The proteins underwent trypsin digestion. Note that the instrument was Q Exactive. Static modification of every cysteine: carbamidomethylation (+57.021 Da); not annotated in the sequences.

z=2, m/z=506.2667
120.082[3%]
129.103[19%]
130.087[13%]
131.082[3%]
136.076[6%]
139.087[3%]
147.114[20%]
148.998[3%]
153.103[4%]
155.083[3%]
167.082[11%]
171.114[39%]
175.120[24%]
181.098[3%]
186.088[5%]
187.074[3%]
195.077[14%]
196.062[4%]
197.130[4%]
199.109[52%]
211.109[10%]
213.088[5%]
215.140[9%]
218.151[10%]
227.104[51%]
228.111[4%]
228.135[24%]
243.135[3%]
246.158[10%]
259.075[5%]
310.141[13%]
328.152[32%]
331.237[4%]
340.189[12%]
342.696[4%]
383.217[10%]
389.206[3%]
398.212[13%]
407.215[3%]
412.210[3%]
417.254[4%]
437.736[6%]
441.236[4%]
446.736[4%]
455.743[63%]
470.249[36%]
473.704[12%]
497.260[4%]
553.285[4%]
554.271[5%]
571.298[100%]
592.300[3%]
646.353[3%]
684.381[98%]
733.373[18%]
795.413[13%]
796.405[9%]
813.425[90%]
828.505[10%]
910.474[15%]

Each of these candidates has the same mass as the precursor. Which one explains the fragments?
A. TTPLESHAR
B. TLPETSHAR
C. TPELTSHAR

(C)

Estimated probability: 99%
Assignments: y1 175.120 | y2 246.158 | y3 383.217 | y4 470.249 | y5 571.298 | y6 684.381 | y6^2 342.696 | y7 813.425 | y7^2 407.215 | y8 910.474 | y8^2 455.743 | b2 199.109 | b3 328.152 | b4 441.236 | y5-H2O 553.285 | y5-NH3 554.271 | y7-H2O 795.413 | y7-NH3 796.405 | y7-H2O^2 398.212 | y8-H2O^2 446.736 | b2-H2O 181.098 | b3-H2O 310.141 | a2 171.114 | parent-H2O^2 497.260 | int LT-H2O 197.130 | int LT 215.140 | int PE 227.104 | int EL 243.135 | int PEL 340.189